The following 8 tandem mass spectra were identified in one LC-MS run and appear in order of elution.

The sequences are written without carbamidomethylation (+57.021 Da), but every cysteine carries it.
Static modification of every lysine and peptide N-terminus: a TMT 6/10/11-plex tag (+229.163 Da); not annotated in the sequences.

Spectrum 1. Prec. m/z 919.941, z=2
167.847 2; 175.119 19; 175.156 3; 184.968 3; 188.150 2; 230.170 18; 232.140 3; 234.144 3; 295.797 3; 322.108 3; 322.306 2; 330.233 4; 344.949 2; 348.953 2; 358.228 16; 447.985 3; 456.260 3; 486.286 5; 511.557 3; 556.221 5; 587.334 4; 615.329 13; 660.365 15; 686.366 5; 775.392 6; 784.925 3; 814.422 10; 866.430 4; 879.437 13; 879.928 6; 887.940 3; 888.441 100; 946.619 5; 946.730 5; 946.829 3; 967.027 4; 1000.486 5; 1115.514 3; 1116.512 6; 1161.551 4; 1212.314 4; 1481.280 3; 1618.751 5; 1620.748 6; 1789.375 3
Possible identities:
#1 QQEAQADDTSLTM[+15.9949]R (0.99)
Mods: oxidation on M13 | Formula: C70[13C]4H124N21[15N]O30S | Calculated monoisotopic mass: 1837.8679 Da | Cleavages seen: 8 of 13 | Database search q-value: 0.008 | Organism: Chlamydomonas reinhardtii
Peak identities:
175.119 y1
230.170 cleaved tag
330.233 a1
358.228 b1
486.286 b2
587.334 a3
615.329 b3
660.365 y6-CH4SO
686.366 b4
775.392 y7-CH4SO
814.422 b5
887.940 precursor-CH4SO²⁺
1000.486 b7
1115.514 b8

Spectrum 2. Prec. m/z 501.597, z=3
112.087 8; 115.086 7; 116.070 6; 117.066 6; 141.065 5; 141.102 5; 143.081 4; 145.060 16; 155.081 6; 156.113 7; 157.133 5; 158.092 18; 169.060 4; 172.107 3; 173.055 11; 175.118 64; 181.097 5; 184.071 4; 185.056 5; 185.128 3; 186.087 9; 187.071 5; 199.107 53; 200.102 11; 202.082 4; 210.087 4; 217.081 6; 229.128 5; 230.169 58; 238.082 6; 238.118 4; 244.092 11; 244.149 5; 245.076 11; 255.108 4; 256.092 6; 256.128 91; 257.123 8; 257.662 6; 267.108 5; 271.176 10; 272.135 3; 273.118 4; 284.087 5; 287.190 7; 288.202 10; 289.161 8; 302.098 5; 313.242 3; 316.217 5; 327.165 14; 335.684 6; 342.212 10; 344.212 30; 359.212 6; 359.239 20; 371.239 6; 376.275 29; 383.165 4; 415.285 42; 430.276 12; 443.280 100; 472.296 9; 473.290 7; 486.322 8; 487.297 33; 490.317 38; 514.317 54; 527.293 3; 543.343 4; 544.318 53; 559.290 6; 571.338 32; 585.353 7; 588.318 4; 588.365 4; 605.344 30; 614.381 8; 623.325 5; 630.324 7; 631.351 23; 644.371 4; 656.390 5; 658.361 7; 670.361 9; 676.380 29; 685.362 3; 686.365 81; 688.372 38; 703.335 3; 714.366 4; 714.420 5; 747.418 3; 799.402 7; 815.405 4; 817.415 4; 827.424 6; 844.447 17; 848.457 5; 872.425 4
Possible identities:
#1 GGVAGDEGSGGAALR (0.99)
Mods: only the fixed ones | Formula: C58[13C]4H104N19[15N]O23 | Calculated monoisotopic mass: 1501.7688 Da | Cleavages seen: 14 of 14 | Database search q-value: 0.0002
Peak identities:
112.087 Imm-R-NH3
115.086 int. AA-CO
117.066 int. GS-CO
143.081 int. AA
145.060 int. GS
157.133 int. AL-CO
158.092 y1-NH3
169.060 int. EG-H2O
173.055 int. GD
175.118 y1
184.071 int. GSG-H2O
185.128 int. AL
186.087 int. GGA
187.071 int. EG
200.102 int. GAA
202.082 int. GSG
217.081 int. DE-CO
230.169 cleaved tag
244.092 int. AGD
245.076 int. DE
257.123 int. GGAA
271.176 y2-NH3
273.118 int. SGGA
284.087 int. GDE-H2O
287.190 b1
288.202 y2
302.098 int. GDE
316.217 a2
335.684 y8-H2O²⁺
342.212 y3-NH3
344.212 b2
359.239 y3
415.285 a3
430.276 y4
443.280 b3
486.322 a4
487.297 y5
514.317 b4
527.293 y6-NH3
543.343 a5
544.318 y6
571.338 b5
631.351 y7
670.361 y8-H2O
686.365 b6
688.372 y8
799.402 y9-H2O
815.405 b7
817.415 y9
872.425 b8

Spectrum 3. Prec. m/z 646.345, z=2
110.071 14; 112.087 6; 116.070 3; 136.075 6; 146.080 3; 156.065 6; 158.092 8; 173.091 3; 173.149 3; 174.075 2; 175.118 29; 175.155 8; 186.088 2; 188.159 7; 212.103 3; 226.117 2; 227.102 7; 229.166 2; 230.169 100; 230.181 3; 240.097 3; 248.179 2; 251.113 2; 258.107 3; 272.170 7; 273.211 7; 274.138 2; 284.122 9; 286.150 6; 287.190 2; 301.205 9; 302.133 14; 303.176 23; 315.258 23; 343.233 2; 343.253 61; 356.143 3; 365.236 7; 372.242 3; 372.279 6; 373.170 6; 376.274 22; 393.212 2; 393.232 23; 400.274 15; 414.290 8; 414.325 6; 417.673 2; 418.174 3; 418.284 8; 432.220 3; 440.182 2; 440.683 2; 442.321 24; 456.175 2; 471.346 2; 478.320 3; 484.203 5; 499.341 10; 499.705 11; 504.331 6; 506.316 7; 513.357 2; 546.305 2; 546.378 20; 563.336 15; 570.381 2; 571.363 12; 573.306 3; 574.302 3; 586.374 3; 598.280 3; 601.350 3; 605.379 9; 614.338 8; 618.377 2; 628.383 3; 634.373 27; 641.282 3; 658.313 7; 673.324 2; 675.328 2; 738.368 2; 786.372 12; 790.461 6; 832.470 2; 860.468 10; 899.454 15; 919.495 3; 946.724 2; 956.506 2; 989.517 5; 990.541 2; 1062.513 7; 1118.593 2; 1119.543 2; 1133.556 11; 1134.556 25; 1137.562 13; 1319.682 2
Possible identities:
#1 YIGAPEEQR (0.99)
Mods: only the fixed ones | Formula: C54[13C]4H91N14[15N]O18 | Calculated monoisotopic mass: 1290.6771 Da | Cleavages seen: 7 of 8 | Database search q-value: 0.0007 | Organism: Chlamydomonas reinhardtii
Peak identities:
112.087 Imm-R-NH3
136.075 Imm-Y
158.092 y1-NH3
175.118 y1
226.117 int. GAP
230.169 cleaved tag
286.150 y2-NH3
303.176 y2
356.143 int. PEE
365.236 a1
393.232 b1
432.220 y3
478.320 a2
484.203 int. PEEQ
506.316 b2
563.336 b3
634.373 b4
641.282 y5-NH3
658.313 y5
786.372 y7
832.470 a6
860.468 b6
899.454 y8
989.517 b7

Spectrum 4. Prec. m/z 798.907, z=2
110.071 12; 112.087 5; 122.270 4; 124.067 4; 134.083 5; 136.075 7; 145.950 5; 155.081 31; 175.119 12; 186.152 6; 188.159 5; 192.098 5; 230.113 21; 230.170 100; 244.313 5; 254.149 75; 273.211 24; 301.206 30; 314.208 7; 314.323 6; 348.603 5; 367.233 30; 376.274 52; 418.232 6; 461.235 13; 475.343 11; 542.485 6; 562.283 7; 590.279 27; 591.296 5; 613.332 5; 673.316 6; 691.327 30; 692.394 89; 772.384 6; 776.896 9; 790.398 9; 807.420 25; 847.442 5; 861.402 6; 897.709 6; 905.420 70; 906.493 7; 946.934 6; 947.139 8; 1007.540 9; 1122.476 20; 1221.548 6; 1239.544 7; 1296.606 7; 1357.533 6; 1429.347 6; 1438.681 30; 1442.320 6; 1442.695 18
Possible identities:
#1 ACETVDGCVK (0.99)
Mods: only the fixed ones | Formula: C60[13C]8H115N15[15N]2O22S2 | Calculated monoisotopic mass: 1595.8053 Da | Cleavages seen: 8 of 9 | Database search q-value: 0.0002
Peak identities:
230.170 cleaved tag
273.211 a1
301.206 b1
376.274 y1
461.235 b2
475.343 y2
562.283 a3
590.279 b3
673.316 b4-H2O
691.327 b4
692.394 y4
772.384 b5-H2O
790.398 b5
807.420 y5
905.420 b6
906.493 y6
1007.540 y7
1122.476 b8
1221.548 b9
1296.606 y9

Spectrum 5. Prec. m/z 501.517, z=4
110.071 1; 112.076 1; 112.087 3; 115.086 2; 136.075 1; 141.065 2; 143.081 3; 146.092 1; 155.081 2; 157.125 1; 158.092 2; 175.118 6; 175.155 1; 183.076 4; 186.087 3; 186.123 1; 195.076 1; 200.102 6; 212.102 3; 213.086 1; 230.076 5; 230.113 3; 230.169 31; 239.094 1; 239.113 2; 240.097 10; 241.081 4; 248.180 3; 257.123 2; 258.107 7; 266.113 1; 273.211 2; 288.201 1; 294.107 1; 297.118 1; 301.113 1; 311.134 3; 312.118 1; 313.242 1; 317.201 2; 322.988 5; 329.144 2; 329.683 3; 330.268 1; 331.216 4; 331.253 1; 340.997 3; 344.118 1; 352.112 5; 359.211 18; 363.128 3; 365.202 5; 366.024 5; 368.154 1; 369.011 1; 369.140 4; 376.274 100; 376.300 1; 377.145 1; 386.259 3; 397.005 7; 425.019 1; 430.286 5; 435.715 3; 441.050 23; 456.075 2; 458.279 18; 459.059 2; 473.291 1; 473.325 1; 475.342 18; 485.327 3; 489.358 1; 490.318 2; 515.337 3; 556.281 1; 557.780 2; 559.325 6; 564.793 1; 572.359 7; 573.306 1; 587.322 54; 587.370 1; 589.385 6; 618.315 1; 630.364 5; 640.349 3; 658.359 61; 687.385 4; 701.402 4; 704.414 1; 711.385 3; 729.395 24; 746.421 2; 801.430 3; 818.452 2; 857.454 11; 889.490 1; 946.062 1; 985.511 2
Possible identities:
#1 EVEAAQQEANDNVK (0.99)
Mods: only the fixed ones | Formula: C78[13C]8H141N21[15N]2O31 | Calculated monoisotopic mass: 2002.0373 Da | Cleavages seen: 13 of 13 | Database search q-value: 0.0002
Peak identities:
115.086 int. AA-CO
143.081 int. AA
158.092 int. AN-CO
186.087 int. AN
200.102 int. AQ
230.076 int. ND
230.113 int. QE-CO
230.169 cleaved tag
240.097 int. QE-H2O
257.123 int. QQ
258.107 int. QE
301.113 int. AND
311.134 int. QEA-H2O
329.144 int. QEA
331.216 a1
344.118 int. NDN
359.211 b1
376.274 y1
430.286 a2
458.279 b2
475.342 y2
559.325 a3
564.793 y8-H2O²⁺
572.359 y3-NH3
587.322 b3
589.385 y3
630.364 a4
640.349 b4-H2O
658.359 b4
687.385 y4-NH3
701.402 a5
704.414 y4
711.385 b5-H2O
729.395 b5
801.430 y5-NH3
818.452 y5
857.454 b6
889.490 y6
985.511 b7

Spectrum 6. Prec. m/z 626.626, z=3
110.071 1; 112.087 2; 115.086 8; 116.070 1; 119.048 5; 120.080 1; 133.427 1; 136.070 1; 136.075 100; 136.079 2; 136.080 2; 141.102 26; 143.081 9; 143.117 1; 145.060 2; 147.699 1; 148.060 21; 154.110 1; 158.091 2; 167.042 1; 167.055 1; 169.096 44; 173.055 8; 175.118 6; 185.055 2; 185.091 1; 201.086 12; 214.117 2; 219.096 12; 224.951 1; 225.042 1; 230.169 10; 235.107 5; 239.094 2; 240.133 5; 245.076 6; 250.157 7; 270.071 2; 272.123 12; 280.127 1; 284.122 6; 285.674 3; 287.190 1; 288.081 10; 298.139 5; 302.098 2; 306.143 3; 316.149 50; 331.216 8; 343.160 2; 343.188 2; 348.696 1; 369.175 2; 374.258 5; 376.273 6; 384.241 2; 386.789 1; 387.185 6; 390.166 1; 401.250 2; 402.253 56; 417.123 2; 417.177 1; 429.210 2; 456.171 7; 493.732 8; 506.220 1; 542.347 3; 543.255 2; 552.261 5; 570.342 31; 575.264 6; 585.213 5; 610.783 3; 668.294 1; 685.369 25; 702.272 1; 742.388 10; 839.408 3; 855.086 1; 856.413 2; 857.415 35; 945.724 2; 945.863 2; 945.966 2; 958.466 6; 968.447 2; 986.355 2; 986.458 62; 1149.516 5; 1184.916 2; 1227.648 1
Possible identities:
#1 TAPADGDEYAAAEAPAE (0.99)
Mods: only the fixed ones | Formula: C77[13C]4H121N18[15N]O32 | Calculated monoisotopic mass: 1876.8530 Da | Cleavages seen: 12 of 16 | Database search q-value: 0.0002
Peak identities:
115.086 int. AA-CO
136.075 Imm-Y
141.102 int. AP-CO
143.081 int. AA
145.060 int. DG-CO
148.060 y1
169.096 int. AP
173.055 int. DG
201.086 y2-H2O
214.117 int. AAA
219.096 y2
230.169 cleaved tag
235.107 int. YA
240.133 int. APA
245.076 int. DE
272.123 int. AAE
284.122 int. PAD
288.081 int. DGD
298.139 y3-H2O
302.098 int. GDE
306.143 int. YAA
316.149 y3
331.216 b1
343.160 int. AAAE
369.175 y4-H2O
374.258 a2
384.241 b2-H2O
387.185 y4
402.253 b2
417.123 int. DGDE
456.171 int. PADGD
542.347 a4
570.342 b4
585.213 int. PADGDE
685.369 b5
742.388 b6
839.408 b7-H2O
857.415 b7
958.466 a8
968.447 b8-H2O
986.458 b8
1149.516 b9

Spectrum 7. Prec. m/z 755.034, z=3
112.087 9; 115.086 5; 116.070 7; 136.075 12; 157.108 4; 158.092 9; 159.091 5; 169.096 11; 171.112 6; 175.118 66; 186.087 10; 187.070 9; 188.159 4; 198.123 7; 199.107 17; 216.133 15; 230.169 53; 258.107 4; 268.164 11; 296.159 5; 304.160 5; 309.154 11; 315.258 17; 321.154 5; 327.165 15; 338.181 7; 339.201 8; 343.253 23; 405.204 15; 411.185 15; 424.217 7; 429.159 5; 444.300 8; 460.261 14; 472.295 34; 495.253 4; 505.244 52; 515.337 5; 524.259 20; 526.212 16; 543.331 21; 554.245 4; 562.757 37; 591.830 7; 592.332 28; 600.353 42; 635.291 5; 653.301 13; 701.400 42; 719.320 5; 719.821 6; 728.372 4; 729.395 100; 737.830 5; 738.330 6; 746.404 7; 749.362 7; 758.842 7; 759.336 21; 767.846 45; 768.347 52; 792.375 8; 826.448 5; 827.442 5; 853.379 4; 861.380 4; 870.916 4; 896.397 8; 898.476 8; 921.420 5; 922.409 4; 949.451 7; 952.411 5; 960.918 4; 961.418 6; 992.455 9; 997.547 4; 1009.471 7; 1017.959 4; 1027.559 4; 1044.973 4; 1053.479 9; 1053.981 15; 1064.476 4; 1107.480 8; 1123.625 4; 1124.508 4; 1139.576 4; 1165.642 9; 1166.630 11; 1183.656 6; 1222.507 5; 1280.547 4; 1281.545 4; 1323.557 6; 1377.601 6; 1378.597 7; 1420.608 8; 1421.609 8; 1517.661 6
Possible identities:
#1 LEAGEPPTDDAEREWYR (0.99)
Mods: only the fixed ones | Formula: C96[13C]4H148N25[15N]O34 | Calculated monoisotopic mass: 2262.0756 Da | Cleavages seen: 13 of 16 | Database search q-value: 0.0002 | Organism: Chlamydomonas reinhardtii
Peak identities:
112.087 Imm-R-NH3
136.075 Imm-Y
157.108 y1-H2O
158.092 y1-NH3
159.091 Imm-W
171.112 int. PT-CO
175.118 y1
187.070 int. GE
199.107 int. PT
230.169 cleaved tag
258.107 int. EAG
296.159 int. PPT
315.258 a1
321.154 y2-NH3
338.181 y2
343.253 b1
405.204 y5²⁺
411.185 int. PPTD
429.159 int. PTDD
444.300 a2
472.295 b2
505.244 y7²⁺
515.337 a3
524.259 y3
526.212 int. PPTDD
543.331 b3
554.245 y8-NH3²⁺
562.757 y8²⁺
600.353 b4
635.291 y4-H2O
653.301 y4
701.400 a5
719.320 y11²⁺
719.821 y11²⁺+i
729.395 b5
758.842 y12-H2O²⁺
759.336 y12-NH3²⁺
767.846 y12²⁺
768.347 y12²⁺+i
792.375 y5-NH3
826.448 b6
896.397 y15²⁺
921.420 y6-NH3
952.411 y16-NH3²⁺
960.918 y16²⁺
961.418 y16²⁺+i
992.455 y7-NH3
1009.471 y7
1107.480 y8-NH3
1124.508 y8
1139.576 b9
1222.507 y9-NH3
1323.557 y10-NH3
1420.608 y11-NH3
1421.609 y11-NH3+i
1517.661 y12-NH3

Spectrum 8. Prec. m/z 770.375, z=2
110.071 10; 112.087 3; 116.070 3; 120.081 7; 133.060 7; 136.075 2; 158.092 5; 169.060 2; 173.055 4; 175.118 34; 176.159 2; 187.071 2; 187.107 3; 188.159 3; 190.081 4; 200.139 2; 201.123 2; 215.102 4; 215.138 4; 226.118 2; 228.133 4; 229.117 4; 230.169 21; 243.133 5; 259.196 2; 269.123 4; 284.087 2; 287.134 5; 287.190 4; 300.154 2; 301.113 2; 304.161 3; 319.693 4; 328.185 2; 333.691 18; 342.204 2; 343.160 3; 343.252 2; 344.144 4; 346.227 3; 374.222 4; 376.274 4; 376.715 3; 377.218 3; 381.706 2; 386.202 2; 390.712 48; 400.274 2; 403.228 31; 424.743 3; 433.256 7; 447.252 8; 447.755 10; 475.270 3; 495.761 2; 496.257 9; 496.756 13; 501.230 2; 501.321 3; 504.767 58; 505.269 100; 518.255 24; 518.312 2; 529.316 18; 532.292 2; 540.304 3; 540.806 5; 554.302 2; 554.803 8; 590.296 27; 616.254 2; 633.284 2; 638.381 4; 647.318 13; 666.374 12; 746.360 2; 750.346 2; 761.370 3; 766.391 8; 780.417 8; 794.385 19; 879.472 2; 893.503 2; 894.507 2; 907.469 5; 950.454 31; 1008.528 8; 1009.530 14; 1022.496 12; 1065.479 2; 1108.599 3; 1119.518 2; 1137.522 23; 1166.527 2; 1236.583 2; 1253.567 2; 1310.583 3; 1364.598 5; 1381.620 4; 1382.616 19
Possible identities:
#1 GSTDGFLDDVER (0.99)
Mods: only the fixed ones | Formula: C62[13C]4H103N16[15N]O25 | Calculated monoisotopic mass: 1538.7416 Da | Cleavages seen: 11 of 11 | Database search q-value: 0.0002 | Organism: Chlamydomonas reinhardtii
Peak identities:
112.087 Imm-R-NH3
120.081 Imm-F
158.092 y1-NH3
175.118 y1
230.169 cleaved tag
259.196 a1
287.134 y2-NH3
287.190 b1
304.161 y2
344.144 int. LDD
346.227 a2
374.222 b2
386.202 y3-NH3
403.228 y3
475.270 b3
501.230 y4-NH3
518.255 y4
590.296 b4
616.254 y5-NH3
633.284 y5
647.318 b5
746.360 y6
761.370 precursor-H2O²⁺
766.391 a6
794.385 b6
879.472 a7
907.469 b7
950.454 y8
1022.496 b8
1065.479 y9
1119.518 b9-H2O
1137.522 b9
1166.527 y10
1236.583 b10
1253.567 y11

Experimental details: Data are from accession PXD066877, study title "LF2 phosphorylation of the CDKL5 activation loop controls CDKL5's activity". Sampled organism(s): Chlamydomonas reinhardtii. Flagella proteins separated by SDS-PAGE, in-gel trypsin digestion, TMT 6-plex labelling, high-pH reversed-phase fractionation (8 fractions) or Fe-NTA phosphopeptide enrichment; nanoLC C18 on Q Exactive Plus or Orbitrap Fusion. Recorded for this sample: method: TMT 6-plex, Q Exactive Plus. Peptides were produced with trypsin as the protease. Fragmentation: HCD.